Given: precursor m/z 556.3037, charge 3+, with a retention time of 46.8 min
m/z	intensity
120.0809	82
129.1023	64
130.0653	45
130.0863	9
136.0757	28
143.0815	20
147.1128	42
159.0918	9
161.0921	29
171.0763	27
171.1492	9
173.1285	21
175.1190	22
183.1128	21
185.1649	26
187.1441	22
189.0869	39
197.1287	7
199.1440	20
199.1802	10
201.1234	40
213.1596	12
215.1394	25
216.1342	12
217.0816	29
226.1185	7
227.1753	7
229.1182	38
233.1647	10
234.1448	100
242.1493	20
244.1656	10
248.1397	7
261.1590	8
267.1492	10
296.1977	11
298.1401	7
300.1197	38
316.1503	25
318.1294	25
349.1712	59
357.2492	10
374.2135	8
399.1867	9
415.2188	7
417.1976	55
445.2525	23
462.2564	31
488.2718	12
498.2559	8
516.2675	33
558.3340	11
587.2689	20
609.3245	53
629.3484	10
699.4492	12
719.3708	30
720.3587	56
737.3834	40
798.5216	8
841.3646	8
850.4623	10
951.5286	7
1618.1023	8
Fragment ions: 147.1128 is y1; 234.1448 is y2; 349.1712 is y3; 462.2564 is y4; 609.3245 is y5; 737.3834 is y6; 850.4623 is y7; 189.0869 is b2; 318.1294 is b3; 417.1976 is b4; 516.2675 is b5; 629.3484 is b6; 129.1023 is y1-H2O; 130.0863 is y1-NH3; 216.1342 is y2-H2O; 719.3708 is y6-H2O; 720.3587 is y6-NH3; 171.0763 is b2-H2O; 300.1197 is b3-H2O; 399.1867 is b4-H2O; 498.2559 is b5-H2O; 161.0921 is a2; 488.2718 is a5; 171.1492 is internal VV-CO; 173.1285 is internal LS-CO; 183.1128 is internal LS-H2O; 185.1649 is internal VL-CO; 187.1441 is internal TI-CO; 197.1287 is internal TI-H2O; 199.1440 is internal VV; 201.1234 is internal LS; 213.1596 is internal VL; 215.1394 is internal TI; 217.0816 is internal SE; 229.1182 is internal EV; 233.1647 is internal FL-CO; 242.1493 is internal IQ; 261.1590 is internal FL; 298.1401 is internal SEV-H2O; 316.1503 is internal SEV; 415.2188 is internal SEVV; 120.0809 is Imm-F
First choice: TSEVVLSTIQFLDSK
Confidence: very high, 99%
Modifications: none
Calculated monoisotopic mass: 1665.8825 Da
Error: +4.0 ppm
Bonds covered: 12 of 14
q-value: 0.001
Protein match: Single-stranded DNA-binding protein (ssb, B5Y875)
Species: Coprothermobacter proteolyticus
Observed mass: 1665.889 Da
Order not fixed by the main ion series: T1-S2, S7-T8

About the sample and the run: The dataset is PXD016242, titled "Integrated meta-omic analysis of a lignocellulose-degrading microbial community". Proteins were subjected to digestion with trypsin. Fragmentation by HCD; spectra measured on Q Exactive.